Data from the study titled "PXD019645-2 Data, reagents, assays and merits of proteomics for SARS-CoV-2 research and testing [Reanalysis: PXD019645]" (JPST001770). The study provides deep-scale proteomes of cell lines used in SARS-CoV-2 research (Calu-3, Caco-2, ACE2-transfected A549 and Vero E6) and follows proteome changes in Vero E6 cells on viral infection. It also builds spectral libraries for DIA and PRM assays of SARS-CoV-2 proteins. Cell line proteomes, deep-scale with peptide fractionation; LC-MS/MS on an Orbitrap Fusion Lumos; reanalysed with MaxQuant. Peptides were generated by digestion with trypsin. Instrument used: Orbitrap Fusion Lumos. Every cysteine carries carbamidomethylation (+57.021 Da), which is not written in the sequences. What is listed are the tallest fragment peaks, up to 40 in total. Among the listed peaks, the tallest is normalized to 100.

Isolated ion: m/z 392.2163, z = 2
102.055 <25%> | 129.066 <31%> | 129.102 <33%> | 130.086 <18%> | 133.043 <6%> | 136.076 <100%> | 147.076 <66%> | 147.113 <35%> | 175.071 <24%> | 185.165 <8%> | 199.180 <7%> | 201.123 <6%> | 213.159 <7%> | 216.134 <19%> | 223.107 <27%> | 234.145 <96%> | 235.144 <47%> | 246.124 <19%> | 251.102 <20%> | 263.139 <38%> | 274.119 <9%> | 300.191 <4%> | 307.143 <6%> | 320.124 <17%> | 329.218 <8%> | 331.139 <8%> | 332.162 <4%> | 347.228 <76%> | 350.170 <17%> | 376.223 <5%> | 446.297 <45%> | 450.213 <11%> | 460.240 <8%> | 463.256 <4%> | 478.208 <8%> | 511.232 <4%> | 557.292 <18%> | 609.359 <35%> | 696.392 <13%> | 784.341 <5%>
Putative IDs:
1. SSYVLSK | near certain, 99%
Modified residues: none
Calculated mass: 782.4174 Da
Error: +0.8 ppm
Intensity explained: 82%
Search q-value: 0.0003
Precursor neutral mass: 782.418 Da
Annotated peaks:
ion	m/z
y1 +K	147.11
y2 +S	234.15
y3 +L	347.23
y4 +V	446.30
y5 +Y	609.36
y6 +S	696.39
b2 +SS	175.07
y1-H2O	129.10
y1-NH3	130.09
y2-H2O	216.13
y3-H2O	329.22
b3-H2O	320.12
a2	147.08
int VL-CO	185.17
int LS	201.12
int VL	213.16
int SY-CO	223.11
int YV-CO	235.14
int SY	251.10
int YV	263.14
int VLS	300.19
int SYV-H2O	332.16
int SYV	350.17
int YVL	376.22
int SYVL	463.26
Imm-Y	136.08